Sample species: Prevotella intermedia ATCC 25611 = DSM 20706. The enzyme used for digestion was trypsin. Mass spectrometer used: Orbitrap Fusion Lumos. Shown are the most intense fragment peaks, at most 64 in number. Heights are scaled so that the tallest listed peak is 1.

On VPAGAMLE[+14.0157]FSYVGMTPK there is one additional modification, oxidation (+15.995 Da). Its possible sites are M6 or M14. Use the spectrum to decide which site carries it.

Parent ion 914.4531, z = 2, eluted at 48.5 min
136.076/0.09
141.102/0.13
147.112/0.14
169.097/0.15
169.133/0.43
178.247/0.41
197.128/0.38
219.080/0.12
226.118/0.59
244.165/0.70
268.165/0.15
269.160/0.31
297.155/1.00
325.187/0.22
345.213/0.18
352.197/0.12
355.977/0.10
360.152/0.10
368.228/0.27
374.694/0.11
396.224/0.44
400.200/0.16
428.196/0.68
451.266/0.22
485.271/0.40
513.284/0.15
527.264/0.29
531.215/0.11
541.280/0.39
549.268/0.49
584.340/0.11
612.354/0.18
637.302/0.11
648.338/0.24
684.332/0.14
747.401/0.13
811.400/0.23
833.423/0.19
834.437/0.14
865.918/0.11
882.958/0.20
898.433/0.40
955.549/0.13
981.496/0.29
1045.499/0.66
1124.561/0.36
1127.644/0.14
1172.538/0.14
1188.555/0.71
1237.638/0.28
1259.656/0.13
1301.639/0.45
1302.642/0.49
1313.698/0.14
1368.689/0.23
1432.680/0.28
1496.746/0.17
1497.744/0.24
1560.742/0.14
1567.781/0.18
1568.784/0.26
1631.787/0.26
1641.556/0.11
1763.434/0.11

M14 accounts for y5 at 549.268, y9 at 1045.499 and y10 at 1188.555, which M6 cannot do. VPAGAMLE[+14.0157]FSYVGM[+15.9949]TPK, with M14 as the site.

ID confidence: 90%
Fragment assignments: 136.076 -> immonium Y, 141.102 -> internal-PA-CO, 147.112 -> y1, 169.097 -> internal-PA, 169.133 -> a2, 197.128 -> b2, 226.118 -> internal-PAG, 244.165 -> y2, 268.165 -> b3, 297.155 -> internal-PAGA, 325.187 -> b4, 345.213 -> y3, 368.228 -> a5, 396.224 -> b5, 428.196 -> internal-PAGAM, 485.271 -> y5-CH4SO, 527.264 -> b6, 541.280 -> internal-PAGAML, 549.268 -> y5, 584.340 -> y6-CH4SO, 648.338 -> y6, 747.401 -> y7-CH4SO, 811.400 -> y7, 834.437 -> y8-CH4SO, 898.433 -> y8, 981.496 -> y9-CH4SO, 1045.499 -> y9, 1124.561 -> y10-CH4SO, 1188.555 -> y10, 1237.638 -> y11-CH4SO, 1301.639 -> y11, 1302.642 -> y11 iso1, 1368.689 -> y12-CH4SO, 1432.680 -> y12, 1496.746 -> y14-CH4SO, 1497.744 -> y14-CH4SO iso1, 1560.742 -> y14, 1567.781 -> y15-CH4SO, 1568.784 -> y15-CH4SO iso1, 1631.787 -> y15